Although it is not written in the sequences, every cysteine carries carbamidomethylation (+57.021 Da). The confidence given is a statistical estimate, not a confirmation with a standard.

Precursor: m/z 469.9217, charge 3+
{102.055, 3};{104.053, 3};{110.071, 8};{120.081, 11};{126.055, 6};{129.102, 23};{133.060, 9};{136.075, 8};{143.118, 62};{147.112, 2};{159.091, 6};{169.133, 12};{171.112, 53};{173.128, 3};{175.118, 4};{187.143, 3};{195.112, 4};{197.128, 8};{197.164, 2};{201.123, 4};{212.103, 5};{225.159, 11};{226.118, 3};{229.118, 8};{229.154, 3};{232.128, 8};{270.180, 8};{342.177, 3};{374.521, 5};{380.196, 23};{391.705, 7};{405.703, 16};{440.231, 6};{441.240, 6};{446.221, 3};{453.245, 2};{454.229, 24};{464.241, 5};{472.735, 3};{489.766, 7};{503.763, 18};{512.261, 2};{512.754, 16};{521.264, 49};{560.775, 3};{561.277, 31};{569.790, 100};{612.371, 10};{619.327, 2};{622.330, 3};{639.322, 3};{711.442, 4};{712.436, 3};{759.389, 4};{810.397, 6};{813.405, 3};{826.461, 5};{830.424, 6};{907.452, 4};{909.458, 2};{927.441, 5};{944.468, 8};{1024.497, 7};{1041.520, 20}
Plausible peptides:
1) GLVPPNASRFHVN: high, 99%
Precursor error: +1.0 ppm | Explained intensity: 67% | Protein match: Galectin-7 (LGALS7, P47929)
Peak assignments: 110.071 imm(H) | 120.081 imm(F) | 133.060 y1+ | 143.118 a2+ | 169.133 int. VP-CO | 171.112 b2+ | 195.112 int. PP | 197.128 int. VP | 212.103 int. PN | 232.128 y2+ | 270.180 b3+ | 380.196 y6++ | 464.241 precursor-NH3+++ | 472.735 y8++ | 512.261 y9-H2O++ | 512.754 y9-NH3++ | 521.264 y9++ | 561.277 y10-NH3++ | 569.790 y10++ | 619.327 y11++ | 759.389 y6+ | 813.405 y7-NH3+ | 830.424 y7+ | 927.441 y8-NH3+ | 944.468 y8+ | 1024.497 y9-NH3+ | 1041.520 y9+

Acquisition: The biological material was derived from Homo sapiens. Fragmentation was carried out by HCD.